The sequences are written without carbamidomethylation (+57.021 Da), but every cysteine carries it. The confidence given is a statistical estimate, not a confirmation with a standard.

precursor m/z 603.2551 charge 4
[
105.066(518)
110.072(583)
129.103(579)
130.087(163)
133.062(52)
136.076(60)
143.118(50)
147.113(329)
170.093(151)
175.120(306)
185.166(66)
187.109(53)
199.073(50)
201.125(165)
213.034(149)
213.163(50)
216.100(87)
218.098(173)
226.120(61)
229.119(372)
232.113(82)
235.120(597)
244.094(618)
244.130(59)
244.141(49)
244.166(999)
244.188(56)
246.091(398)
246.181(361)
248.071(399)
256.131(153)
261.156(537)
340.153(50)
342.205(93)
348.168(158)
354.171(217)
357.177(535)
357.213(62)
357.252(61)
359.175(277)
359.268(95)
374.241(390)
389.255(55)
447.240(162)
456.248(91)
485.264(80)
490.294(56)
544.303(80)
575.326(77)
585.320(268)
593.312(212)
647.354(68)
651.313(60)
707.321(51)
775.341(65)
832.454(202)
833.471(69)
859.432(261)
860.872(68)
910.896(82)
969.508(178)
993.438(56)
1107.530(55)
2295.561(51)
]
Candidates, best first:
* SCVDQTGNCSGHGTCVDKWGGK	fairly confident, 90%
Molecular formula: C95H148N32O36S3
Calculated monoisotopic mass: 2408.9896 Da
Precursor mass error: +0.7 ppm
Matched intensity: 25%
Bonds covered: 8 of 21
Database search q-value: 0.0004
Peak labels:
147.113	y1
261.156	y3
447.240	y4
575.326	y5
1107.530	y10
651.313	y12^2
910.896	y17^2
248.071	b2
129.103	y1-18
130.087	y1-17
187.109	y2-17
244.130	y3-17
110.072	immonium H

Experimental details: The sample was obtained from Neurospora crassa. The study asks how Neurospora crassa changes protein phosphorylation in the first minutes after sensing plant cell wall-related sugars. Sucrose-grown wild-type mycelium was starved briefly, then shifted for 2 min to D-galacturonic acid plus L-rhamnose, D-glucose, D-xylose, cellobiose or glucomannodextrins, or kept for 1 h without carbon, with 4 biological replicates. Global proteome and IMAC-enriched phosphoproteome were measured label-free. Sample details: strain: FGSC 2489; genotype: wild type; medium: Vogel's salts, pre-grown on 2% sucrose; treatment: cellobiose; dose: 0.5%; time: 2 minute. For digestion, trypsin was used. MS/MS acquired on Q Exactive.